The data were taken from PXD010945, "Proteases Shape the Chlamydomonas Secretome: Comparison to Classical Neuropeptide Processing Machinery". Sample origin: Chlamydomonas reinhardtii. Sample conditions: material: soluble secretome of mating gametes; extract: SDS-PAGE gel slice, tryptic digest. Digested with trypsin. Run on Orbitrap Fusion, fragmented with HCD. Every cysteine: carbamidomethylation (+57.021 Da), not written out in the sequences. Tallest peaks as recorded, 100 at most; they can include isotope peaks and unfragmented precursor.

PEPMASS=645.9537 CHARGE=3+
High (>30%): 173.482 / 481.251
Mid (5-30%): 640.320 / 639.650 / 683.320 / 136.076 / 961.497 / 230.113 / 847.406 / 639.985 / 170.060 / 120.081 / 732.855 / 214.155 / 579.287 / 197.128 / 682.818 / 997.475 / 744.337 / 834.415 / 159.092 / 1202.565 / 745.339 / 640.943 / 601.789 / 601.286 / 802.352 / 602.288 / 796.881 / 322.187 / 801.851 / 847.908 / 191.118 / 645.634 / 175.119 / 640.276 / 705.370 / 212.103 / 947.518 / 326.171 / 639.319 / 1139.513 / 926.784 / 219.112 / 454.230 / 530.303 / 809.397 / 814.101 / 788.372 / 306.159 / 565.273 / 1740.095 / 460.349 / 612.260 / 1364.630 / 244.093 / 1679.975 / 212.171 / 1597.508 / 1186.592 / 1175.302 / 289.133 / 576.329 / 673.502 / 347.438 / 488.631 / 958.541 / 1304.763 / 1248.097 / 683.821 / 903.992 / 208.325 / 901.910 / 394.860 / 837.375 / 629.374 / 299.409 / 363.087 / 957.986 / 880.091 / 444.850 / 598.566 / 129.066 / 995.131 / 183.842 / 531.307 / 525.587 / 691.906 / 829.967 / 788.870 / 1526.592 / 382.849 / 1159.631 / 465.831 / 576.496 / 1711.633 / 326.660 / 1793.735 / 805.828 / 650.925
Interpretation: WFDPNHSDQMVQEFR
How sure: fairly high
Mods: none | Monoisotopic mass: 1934.8370 Da | Precursor error: +1.2 ppm | Backbone bonds with an ion: 7 of 14 | From protein: Protein kinase domain-containing protein (CHLRE_08g384900v5, A0A2K3DIA9) | Location: 77-91 | Species: Chlamydomonas reinhardtii
Peak assignments: Imm-F 120.081; Imm-W 159.092; y1 175.119; a2 306.159; y2 322.187; y4 579.287; precursor-NH3+++ 640.276; y12++ 744.337; y13++ 801.851; y13++ iso1 802.352; y6 809.397; y9 1139.513
Likely co-fragmented peptide: QITQVYGFYEECLRK [z=3] - y4 576.329; y5 705.370; y6 834.415; y7 997.475; y10 1364.630